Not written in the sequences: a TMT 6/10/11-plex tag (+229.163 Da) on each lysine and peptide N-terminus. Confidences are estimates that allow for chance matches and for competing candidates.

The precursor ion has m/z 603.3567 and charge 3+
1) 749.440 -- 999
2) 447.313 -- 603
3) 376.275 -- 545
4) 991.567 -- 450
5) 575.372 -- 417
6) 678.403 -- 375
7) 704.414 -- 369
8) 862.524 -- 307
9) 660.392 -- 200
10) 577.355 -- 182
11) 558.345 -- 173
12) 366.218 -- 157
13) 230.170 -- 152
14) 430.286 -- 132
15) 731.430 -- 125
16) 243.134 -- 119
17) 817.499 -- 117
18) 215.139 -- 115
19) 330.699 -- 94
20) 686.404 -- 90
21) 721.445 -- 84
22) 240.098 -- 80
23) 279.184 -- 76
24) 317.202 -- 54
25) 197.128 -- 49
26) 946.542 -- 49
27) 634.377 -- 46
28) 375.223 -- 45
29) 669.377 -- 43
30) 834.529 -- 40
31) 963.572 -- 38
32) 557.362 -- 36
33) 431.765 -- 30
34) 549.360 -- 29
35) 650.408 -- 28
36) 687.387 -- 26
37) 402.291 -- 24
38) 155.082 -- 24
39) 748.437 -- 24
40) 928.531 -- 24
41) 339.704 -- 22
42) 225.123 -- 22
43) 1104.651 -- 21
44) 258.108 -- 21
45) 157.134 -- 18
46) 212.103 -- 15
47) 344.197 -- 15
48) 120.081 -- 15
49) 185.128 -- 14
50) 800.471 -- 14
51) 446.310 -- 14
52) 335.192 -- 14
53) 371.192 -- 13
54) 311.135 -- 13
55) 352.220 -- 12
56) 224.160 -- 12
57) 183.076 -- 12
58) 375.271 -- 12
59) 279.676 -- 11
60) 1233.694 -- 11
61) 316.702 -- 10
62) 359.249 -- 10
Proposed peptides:
- SLFTAIEIEQAK (99%)
PTMs: only the fixed ones; Bonds covered: 11 of 11; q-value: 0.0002; Organism: Drosophila melanogaster; Observed mass: 1807.048 Da
What each peak is: 376.275 (y_1), 447.313 (y_2), 224.160 (y_2++), 575.372 (y_3), 704.414 (y_4), 817.499 (y_5), 946.542 (y_6), 317.202 (b_1), 430.286 (b_2), 577.355 (b_3), 678.403 (b_4), 749.440 (b_5), 862.524 (b_6), 991.567 (b_7), 1104.651 (b_8), 1233.694 (b_9), 359.249 (y_1-NH3), 557.362 (y_3-H2O), 558.345 (y_3-NH3), 279.676 (y_3-NH3++), 686.404 (y_4-H2O), 687.387 (y_4-NH3), 344.197 (y_4-NH3++), 800.471 (y_5-NH3), 928.531 (y_6-H2O), 660.392 (b_4-H2O), 731.430 (b_5-H2O), 402.291 (a_2), 549.360 (a_3), 650.408 (a_4), 721.445 (a_5), 834.529 (a_6), 963.572 (a_7), 157.134 (internal AI-CO), 185.128 (internal AI), 215.139 (internal IE-CO), 225.123 (internal IE-H2O), 240.098 (internal EQ-H2O), 243.134 (internal IE), 258.108 (internal EQ), 371.192 (internal IEQ), 120.081 (imm. F), 230.170 (whole tag)

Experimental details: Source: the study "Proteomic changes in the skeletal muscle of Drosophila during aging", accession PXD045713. Species sampled: Drosophila melanogaster. Proteolysis: trypsin. Instrument used: Orbitrap Fusion. Fragmentation used: HCD.